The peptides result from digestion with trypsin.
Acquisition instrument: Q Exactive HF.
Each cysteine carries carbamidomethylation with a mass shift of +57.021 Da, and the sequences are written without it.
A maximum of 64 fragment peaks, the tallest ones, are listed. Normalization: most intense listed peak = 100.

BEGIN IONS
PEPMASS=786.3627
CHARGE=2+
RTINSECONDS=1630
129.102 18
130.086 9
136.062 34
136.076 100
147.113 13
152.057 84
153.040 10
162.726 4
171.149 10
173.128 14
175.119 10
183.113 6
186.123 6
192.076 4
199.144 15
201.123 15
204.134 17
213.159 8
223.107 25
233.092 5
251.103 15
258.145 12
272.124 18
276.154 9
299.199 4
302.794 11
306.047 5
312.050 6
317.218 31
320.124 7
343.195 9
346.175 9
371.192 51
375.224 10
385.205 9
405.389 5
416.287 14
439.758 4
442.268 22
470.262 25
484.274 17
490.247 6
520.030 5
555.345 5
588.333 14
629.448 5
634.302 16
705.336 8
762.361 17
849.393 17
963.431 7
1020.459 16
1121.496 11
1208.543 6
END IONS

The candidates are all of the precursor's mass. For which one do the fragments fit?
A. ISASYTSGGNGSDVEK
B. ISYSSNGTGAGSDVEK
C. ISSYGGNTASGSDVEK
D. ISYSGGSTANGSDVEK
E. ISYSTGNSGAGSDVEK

E

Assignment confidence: secure, 99%
Peak assignments:
147.113 → y1 +K
276.154 → y2 +E
375.224 → y3 +V
490.247 → y4 +D
634.302 → y6 +GS
705.336 → y7 +A
762.361 → y8 +G
849.393 → y9 +S
963.431 → y10 +N
1020.459 → y11 +G
1121.496 → y12 +T
1208.543 → y13 +S
201.123 → b2 +IS
129.102 → y1-H2O
130.086 → y1-NH3
258.145 → y2-H2O
183.113 → b2-H2O
346.175 → b3-H2O
173.128 → a2
136.076 → imm. Y